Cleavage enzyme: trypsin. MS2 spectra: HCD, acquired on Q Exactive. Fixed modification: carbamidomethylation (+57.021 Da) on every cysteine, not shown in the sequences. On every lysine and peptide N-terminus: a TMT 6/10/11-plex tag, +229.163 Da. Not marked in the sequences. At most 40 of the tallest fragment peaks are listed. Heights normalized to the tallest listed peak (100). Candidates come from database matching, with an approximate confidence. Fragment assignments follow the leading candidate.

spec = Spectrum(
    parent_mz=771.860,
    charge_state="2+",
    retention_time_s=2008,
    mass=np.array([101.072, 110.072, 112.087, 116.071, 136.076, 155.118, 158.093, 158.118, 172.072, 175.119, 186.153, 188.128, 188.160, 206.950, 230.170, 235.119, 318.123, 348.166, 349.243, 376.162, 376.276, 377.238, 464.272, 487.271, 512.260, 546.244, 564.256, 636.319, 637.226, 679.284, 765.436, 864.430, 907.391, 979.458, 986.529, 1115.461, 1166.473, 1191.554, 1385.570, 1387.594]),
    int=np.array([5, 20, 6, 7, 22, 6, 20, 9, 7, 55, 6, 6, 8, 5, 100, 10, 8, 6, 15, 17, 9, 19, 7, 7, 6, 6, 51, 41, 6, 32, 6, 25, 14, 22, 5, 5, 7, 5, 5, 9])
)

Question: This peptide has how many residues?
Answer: A total of 11 residues.

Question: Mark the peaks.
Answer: 230.17 whole tag | 175.12 y(1) | 564.26 y(4) | 636.32 b(4) | 679.28 y(5) | 864.43 b(6) | 979.46 b(7) | 158.09 y(1)-NH3 | 377.24 b(1) | 349.24 a(1) | 907.39 y(7) | 318.12 y(2)-NH3 | 464.27 b(2) | 1166.47 y(10) | 112.09 imm. R-NH3 | 546.24 y(4)-H2O | 101.07 imm. Q

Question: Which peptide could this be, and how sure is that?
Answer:
1. FSGDLDDQTCR 99%

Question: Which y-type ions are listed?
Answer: y1, y4, y5, y7 and y10.

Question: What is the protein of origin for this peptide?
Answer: Lupus La protein homolog (Ssb, P32067), residues 235 to 245.

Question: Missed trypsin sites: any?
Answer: None.

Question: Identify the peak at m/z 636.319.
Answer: The peak at m/z 636.319 is b(4): the first 4 residues (FSGD), charge 1+.